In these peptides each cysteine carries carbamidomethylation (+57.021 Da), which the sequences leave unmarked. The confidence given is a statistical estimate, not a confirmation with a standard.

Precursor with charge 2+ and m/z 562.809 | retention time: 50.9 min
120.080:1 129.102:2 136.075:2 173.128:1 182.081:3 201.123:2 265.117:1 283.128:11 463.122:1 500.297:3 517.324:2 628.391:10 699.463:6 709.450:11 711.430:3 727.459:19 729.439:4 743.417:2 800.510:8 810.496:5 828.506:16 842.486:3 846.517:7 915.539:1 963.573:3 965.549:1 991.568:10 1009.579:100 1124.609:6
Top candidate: DPRVFKVTY, probability 99%
Modifications: none
Molecular formula: C53H81N13O14
Calculated mass: 1123.6026 Da
Share of listed intensity explained: 71%
Backbone bonds with an ion: 4 of 8
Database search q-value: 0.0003
Source protein: Intermembrane lipid transfer protein VPS13A (VPS13A, Q96RL7)
Protein positions: 2504-2512
Precursor neutral mass: 1123.603 Da
Order not shown by the fragments: P2-K6
Ions assigned:
120.080: imm(F)
136.075: imm(Y)
173.128: internal VT-CO
182.081: y(1)
201.123: internal VT
265.117: y(2)-H2O
283.128: y(2)
500.297: internal PRVF
628.391: internal PRVFK
727.459: internal PRVFKV
743.417: b(6)
842.486: b(7)
991.568: y(8)-H2O
1009.579: y(8)
1124.609: precursor

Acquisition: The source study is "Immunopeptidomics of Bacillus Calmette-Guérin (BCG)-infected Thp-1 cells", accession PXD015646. The sample: organism: Homo sapiens infected with Mycobacterium bovis BCG; strain: THP-1; material: macrophage-like cells (PMA-differentiated); treatment: infection with BCG-GFP; extract: HLA class I-bound peptides (W6/32 immunoprecipitation); fraction: pooled odd HPLC fractions. Digestion: none; peptides measured without protease treatment. Spectrometer: Orbitrap Fusion Lumos.